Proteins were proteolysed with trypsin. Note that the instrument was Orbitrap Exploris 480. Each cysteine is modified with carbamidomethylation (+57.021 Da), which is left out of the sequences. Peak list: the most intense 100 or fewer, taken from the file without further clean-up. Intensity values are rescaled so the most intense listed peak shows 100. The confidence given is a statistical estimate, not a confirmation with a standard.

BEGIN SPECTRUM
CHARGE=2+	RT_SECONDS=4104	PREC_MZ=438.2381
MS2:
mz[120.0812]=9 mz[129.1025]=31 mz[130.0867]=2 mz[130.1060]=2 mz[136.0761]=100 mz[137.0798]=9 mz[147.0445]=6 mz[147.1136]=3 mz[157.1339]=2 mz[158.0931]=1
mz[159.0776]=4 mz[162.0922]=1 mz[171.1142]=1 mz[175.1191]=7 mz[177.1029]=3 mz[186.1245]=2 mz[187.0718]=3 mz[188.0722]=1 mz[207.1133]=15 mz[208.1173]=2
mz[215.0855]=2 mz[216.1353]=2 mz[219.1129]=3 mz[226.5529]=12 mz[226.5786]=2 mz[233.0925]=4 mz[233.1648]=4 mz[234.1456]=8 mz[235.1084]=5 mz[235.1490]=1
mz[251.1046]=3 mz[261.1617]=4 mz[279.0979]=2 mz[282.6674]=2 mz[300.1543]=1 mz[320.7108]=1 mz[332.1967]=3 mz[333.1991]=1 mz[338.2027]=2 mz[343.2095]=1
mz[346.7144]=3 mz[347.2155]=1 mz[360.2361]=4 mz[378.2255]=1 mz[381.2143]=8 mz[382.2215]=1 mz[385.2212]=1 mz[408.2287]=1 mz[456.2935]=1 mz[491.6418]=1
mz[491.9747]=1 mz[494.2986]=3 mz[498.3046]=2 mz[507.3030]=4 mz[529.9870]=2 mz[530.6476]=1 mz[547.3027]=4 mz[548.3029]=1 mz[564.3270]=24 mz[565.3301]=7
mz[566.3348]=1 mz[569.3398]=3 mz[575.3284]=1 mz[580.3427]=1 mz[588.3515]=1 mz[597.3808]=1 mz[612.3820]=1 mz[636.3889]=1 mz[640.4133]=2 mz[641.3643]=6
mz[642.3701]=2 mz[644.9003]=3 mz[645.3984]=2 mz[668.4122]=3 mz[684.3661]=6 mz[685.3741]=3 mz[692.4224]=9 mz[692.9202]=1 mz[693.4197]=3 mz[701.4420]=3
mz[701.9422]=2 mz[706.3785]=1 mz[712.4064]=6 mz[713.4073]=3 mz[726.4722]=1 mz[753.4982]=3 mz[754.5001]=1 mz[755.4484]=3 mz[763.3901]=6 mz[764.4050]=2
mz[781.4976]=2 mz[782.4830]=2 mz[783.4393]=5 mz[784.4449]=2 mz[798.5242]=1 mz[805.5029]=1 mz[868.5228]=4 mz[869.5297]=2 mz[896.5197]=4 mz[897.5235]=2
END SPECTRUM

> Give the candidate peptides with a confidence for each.
YAFLFSK
Conf.: 0.99

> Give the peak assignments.
147.1136 y_1, 234.1456 y_2, 381.2143 y_3, 494.2986 y_4, 641.3643 y_5, 712.4064 y_6, 235.1084 b_2, 129.1025 y_1-H2O, 130.0867 y_1-NH3, 216.1353 y_2-H2O, 207.1133 a_2, 219.1129 internal-AF, 233.1648 internal-FL-CO, 261.1617 internal-FL, 332.1967 internal-AFL, 408.2287 internal-FLF, 120.0812 F immonium, 136.0761 Y immonium, 130.1060 y_1-H2O isotope, 137.0798 Y immonium isotope, 208.1173 a_2 isotope, 235.1490 y_2 isotope, 333.1991 internal-AFL isotope, 382.2215 y_3 isotope, 642.3701 y_5 isotope, 713.4073 y_6 isotope

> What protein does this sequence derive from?
Uncharacterized protein (Ferpe_1999, H9UEV4), residues 289 to 295.

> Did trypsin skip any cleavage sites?
None were missed.

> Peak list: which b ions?
b2.

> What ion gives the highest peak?
m/z 136.0761, ion Y immonium, the immonium ion of tyrosine.